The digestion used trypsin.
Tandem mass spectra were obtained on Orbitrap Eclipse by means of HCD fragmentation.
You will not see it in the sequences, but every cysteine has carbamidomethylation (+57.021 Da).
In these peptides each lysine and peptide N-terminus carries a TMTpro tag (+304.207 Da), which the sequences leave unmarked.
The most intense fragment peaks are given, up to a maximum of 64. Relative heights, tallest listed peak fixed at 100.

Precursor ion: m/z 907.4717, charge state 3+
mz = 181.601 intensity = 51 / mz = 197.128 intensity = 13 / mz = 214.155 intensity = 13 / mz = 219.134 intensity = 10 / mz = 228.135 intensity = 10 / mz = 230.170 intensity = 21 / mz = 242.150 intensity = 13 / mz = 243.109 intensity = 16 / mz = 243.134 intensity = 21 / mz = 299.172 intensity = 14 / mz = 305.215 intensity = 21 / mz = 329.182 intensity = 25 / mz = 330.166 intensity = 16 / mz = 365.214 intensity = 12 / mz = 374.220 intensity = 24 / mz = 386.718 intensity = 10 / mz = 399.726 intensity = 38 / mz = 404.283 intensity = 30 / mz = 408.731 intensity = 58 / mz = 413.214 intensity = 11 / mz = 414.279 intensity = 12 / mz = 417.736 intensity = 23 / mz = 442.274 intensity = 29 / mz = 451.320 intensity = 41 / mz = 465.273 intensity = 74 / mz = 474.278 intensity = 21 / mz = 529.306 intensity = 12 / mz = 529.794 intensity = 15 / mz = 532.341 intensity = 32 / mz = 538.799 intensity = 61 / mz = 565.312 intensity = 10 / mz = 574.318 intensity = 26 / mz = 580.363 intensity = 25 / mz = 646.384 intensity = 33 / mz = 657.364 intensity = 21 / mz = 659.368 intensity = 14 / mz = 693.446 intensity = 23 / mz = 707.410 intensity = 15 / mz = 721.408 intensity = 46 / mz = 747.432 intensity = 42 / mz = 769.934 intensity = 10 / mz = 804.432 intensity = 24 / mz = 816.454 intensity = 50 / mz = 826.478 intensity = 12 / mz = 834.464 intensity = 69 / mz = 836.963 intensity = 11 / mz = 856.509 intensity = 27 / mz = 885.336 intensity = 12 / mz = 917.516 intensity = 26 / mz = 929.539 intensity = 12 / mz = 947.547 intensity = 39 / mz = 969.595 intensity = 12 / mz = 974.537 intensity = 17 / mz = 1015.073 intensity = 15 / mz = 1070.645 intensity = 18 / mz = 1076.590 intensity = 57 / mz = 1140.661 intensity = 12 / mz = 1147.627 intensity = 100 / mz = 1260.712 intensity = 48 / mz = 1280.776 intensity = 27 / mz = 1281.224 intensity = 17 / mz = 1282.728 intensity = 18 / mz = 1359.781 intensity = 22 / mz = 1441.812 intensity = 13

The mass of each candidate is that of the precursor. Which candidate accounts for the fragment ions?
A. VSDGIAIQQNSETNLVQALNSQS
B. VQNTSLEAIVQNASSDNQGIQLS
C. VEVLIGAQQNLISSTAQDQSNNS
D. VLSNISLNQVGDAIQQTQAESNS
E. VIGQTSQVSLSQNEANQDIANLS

B (VQNTSLEAIVQNASSDNQGIQLS). b and y ions that find a matching peak: 1 for A, 11 for B, 1 for C, 1 for D and 2 for E.

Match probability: 99%
Explained peaks: 219.134 -> y2; 299.172 -> int QGI; 305.215 -> intact tag; 329.182 -> y3-H2O; 330.166 -> y3-NH3; 404.283 -> b1; 413.214 -> int VQNA; 532.341 -> b2; 646.384 -> b3; 747.432 -> b4; 816.454 -> b5-H2O; 834.464 -> b5; 929.539 -> b6-H2O; 947.547 -> b6; 1076.590 -> b7; 1147.627 -> b8; 1260.712 -> b9; 1359.781 -> b10